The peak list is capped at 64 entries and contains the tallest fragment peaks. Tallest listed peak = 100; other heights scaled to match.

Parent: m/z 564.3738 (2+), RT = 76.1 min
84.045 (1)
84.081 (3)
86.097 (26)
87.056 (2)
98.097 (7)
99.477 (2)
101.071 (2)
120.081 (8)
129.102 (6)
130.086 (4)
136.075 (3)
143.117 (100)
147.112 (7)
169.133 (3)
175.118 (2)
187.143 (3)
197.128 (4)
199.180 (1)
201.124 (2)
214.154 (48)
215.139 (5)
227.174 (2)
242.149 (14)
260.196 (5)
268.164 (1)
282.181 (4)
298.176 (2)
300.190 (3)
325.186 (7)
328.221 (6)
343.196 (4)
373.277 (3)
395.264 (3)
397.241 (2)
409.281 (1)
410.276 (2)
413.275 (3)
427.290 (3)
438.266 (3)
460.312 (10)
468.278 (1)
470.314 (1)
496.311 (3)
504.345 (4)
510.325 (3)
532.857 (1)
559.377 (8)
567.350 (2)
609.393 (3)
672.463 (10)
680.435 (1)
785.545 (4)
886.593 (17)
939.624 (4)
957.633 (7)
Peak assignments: {"147.112": "y1 +K", "260.196": "y2 +L", "373.277": "y3 +L", "460.312": "y4 +S", "559.377": "y5 +V", "672.463": "y6 +I", "785.545": "y7 +I", "886.593": "y8 +T", "957.633": "y9 +A", "242.149": "b2 +[Carbamidomethyl]-LA", "343.196": "b3 +T", "129.102": "y1-18", "130.086": "y1-17", "328.221": "y6-17(2+)", "939.624": "y9-18", "470.314": "y9-18(2+)", "325.186": "b3-18", "438.266": "b4-18", "143.117": "a1", "214.154": "a2", "187.143": "int. TI-28", "197.128": "int. TI-18", "199.180": "int. II-28", "201.124": "int. SL", "215.139": "int. TI", "227.174": "int. II", "282.181": "int. IVS-18", "300.190": "int. IVS", "413.275": "int. IIVS", "427.290": "int. TIIV", "84.081": "Imm-K-17", "86.097": "Imm-L/I"}
Peptide matches: {"[Carbamidomethyl]-LATIIVSLLK": 0.85}
Modified residues: carbamidomethylation on the N-terminus
Elemental formula: C53H98N12O14
Calculated mass: 1126.7325 Da
Precursor error: +0.4 ppm
Cleavages seen: 9 of 9
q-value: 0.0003
Source protein: Large ribosomal subunit protein uL13c (rpl13, A0A6B9XR19)
Protein positions: 32-41
Taxon: Phaeodactylum tricornutum
Observed mass: 1126.733 Da
Residues the ladder does not order: none

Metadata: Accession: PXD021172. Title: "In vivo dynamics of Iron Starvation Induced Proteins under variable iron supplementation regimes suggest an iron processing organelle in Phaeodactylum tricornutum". Species sampled: Phaeodactylum tricornutum. Conditions of this sample: material: cells. The proteins had been digested by trypsin. Acquired on Q Exactive Plus.